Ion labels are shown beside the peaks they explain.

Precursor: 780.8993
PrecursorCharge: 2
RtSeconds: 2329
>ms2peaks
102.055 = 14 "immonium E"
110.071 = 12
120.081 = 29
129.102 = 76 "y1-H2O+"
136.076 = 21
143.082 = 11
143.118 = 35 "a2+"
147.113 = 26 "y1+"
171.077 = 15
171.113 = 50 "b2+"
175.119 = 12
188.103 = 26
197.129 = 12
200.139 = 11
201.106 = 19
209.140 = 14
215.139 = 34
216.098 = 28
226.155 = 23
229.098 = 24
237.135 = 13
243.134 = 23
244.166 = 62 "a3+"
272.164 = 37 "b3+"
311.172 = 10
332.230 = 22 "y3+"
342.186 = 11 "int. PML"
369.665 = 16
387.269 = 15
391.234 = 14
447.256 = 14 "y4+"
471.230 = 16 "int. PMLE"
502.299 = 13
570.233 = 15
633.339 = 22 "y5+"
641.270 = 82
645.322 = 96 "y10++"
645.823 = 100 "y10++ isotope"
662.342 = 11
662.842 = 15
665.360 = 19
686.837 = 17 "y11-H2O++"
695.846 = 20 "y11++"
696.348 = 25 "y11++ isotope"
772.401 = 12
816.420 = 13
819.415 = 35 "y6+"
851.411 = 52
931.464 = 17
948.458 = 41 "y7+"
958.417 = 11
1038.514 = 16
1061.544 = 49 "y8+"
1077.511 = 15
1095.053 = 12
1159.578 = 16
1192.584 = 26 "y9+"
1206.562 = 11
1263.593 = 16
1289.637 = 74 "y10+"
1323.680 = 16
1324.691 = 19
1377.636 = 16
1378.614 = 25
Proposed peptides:
1) GLTPMLEWWDGKK - 99%
Mods: none | Formula: C73H109N17O19S | Monoisotopic mass: 1559.7806 Da | Matched intensity: 52% | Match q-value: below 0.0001 | Protein's organism: Cellulophaga lytica | Order taken from the database: G1-L2, G11-K12

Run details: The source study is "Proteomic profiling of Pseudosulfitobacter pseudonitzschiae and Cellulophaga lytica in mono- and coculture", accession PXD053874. Species in the dataset: Cellulophaga lytica and Pseudosulfitobacter pseudonitzschiae. The sample: material: cells from agar colonies; medium: RMAR agar (1.2% agar). The protein sample was treated with trypsin for digestion. Instrument and fragmentation method: Orbitrap Exploris 480, HCD.